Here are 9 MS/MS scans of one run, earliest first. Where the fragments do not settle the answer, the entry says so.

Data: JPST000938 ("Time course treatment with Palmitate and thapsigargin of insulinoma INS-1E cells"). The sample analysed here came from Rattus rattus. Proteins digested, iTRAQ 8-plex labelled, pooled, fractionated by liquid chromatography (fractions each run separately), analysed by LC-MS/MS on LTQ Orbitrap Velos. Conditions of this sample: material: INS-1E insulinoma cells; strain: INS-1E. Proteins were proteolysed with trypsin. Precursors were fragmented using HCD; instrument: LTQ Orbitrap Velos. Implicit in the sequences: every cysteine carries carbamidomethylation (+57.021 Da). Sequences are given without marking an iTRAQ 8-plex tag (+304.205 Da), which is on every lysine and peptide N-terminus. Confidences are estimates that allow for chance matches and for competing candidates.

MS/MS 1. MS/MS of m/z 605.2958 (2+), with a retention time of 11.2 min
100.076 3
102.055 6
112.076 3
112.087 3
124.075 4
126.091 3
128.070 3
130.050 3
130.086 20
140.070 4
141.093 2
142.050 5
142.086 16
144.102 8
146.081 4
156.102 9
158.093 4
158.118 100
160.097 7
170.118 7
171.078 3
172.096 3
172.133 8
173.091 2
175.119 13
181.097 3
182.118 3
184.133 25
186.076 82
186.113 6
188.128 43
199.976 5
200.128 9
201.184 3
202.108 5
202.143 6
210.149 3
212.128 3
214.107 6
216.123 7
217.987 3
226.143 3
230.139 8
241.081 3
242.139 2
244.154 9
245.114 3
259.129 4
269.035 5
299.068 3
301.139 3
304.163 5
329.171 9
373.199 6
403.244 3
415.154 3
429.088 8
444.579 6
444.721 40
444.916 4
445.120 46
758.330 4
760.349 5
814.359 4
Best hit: none found

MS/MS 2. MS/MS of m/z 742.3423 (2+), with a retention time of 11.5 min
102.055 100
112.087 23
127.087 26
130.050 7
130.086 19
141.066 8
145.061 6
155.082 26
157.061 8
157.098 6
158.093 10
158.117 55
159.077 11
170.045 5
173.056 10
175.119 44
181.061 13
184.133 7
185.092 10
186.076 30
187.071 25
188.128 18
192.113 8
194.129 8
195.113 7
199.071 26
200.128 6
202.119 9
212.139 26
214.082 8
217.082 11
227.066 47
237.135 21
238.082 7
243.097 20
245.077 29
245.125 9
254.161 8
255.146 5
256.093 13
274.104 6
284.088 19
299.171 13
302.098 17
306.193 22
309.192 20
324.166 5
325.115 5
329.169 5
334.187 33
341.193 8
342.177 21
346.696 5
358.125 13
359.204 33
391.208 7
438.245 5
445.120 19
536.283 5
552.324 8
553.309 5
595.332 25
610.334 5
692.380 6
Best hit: unknown

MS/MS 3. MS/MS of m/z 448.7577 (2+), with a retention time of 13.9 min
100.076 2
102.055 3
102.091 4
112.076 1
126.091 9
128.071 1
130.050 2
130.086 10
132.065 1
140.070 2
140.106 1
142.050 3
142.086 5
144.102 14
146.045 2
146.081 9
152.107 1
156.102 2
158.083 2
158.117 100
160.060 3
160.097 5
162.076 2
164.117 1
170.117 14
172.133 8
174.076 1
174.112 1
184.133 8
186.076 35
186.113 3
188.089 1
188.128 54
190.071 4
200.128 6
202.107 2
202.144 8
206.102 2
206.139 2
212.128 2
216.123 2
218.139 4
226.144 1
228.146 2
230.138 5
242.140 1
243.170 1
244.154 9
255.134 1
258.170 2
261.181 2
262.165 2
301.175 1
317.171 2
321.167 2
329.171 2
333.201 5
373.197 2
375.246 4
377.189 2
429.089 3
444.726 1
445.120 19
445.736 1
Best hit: no confident match

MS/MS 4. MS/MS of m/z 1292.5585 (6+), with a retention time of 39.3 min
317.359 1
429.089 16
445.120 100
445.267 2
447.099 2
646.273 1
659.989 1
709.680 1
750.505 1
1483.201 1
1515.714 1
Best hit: unidentified

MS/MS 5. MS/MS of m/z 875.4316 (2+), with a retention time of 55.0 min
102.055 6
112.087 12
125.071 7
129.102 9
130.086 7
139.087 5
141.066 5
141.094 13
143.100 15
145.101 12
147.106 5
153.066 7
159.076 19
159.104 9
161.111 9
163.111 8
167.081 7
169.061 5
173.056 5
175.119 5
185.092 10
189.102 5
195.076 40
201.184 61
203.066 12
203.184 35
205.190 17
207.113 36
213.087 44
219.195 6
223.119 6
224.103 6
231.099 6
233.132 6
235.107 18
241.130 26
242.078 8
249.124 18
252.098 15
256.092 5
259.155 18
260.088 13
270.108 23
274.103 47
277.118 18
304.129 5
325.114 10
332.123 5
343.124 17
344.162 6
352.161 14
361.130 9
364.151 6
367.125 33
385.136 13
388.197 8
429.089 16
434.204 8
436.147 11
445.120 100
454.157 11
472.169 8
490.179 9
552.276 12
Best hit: unidentified

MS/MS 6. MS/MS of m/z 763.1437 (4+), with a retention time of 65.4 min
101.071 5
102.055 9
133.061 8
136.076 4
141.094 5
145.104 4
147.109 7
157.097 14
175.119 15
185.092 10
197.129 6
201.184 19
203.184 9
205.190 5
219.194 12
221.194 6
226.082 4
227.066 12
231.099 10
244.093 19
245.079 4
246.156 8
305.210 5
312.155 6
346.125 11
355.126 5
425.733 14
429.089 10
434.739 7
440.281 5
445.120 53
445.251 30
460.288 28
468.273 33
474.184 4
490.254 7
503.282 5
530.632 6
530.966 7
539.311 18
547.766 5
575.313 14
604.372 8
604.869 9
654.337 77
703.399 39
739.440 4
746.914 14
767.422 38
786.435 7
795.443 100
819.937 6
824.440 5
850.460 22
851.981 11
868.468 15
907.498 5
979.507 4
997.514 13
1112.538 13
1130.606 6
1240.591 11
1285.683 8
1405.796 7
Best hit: unknown

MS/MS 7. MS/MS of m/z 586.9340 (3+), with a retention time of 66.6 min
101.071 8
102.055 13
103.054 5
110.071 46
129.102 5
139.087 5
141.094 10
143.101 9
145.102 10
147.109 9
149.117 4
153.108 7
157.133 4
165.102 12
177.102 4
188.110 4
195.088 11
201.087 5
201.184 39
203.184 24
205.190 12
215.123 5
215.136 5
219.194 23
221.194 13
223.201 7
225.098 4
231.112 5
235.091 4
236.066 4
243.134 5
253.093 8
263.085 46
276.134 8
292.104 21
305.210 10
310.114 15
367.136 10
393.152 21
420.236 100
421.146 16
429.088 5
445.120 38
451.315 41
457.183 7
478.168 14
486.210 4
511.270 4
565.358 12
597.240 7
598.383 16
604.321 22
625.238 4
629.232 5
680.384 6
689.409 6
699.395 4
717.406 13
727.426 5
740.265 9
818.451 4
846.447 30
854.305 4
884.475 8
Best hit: unidentified

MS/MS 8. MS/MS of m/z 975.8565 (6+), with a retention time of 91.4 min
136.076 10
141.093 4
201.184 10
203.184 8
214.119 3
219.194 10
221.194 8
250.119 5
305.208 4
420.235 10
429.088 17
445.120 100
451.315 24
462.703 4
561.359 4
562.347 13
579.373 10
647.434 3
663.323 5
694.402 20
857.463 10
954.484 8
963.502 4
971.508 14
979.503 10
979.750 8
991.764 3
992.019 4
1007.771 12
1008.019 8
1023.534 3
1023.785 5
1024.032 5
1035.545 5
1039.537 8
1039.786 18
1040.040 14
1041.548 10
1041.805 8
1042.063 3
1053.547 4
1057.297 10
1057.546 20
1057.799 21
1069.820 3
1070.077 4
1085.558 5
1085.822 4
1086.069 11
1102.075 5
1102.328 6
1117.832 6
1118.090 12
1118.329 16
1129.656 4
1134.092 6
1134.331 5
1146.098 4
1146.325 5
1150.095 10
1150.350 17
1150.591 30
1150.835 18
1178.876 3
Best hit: not identified

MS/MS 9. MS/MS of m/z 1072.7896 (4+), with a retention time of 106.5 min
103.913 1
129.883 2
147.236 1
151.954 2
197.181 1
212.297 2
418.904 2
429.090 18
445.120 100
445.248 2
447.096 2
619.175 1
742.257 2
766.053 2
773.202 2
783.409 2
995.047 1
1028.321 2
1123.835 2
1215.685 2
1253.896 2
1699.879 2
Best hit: no reliable match